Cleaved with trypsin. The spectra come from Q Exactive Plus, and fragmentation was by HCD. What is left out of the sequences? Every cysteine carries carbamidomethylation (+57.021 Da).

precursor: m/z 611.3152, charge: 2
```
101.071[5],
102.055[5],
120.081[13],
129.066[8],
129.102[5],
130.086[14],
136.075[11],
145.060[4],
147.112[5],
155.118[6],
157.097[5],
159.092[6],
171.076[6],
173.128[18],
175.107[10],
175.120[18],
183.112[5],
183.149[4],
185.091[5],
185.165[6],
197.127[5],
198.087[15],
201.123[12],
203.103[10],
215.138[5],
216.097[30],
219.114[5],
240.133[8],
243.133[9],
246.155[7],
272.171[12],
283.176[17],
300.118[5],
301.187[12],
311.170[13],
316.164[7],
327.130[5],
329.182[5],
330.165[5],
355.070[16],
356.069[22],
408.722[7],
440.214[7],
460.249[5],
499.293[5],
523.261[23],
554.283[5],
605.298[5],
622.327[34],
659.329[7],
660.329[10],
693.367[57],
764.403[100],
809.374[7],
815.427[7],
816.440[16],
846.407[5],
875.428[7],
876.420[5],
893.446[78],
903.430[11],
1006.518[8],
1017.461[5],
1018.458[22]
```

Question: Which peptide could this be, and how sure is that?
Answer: AGSLEAAVNYAR, probability 0.99

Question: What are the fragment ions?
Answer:
175.12 y_1
246.16 y_2
523.26 y_4
622.33 y_5
693.37 y_6
764.40 y_7
893.45 y_8
129.07 b_2
216.10 b_3
329.18 b_4
605.30 y_5-17
875.43 y_8-18
876.42 y_8-17
198.09 b_3-18
311.17 b_4-18
440.21 b_5-18
101.07 a_2
301.19 a_4
145.06 int. GS
173.13 int. SL-28
183.11 int. SL-18
201.12 int. SL
215.14 int. LE-28
243.13 int. LE
330.17 int. SLE
102.06 Imm-E
136.08 Imm-Y

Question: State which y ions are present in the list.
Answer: y1, y2, y4, y5, y6, y7 and y8.

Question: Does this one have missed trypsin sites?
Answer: No, none.

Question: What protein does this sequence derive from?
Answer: B30.2/SPRY domain-containing protein (Mp_1g26410, A0AAF6AUH8), residues 336 to 347.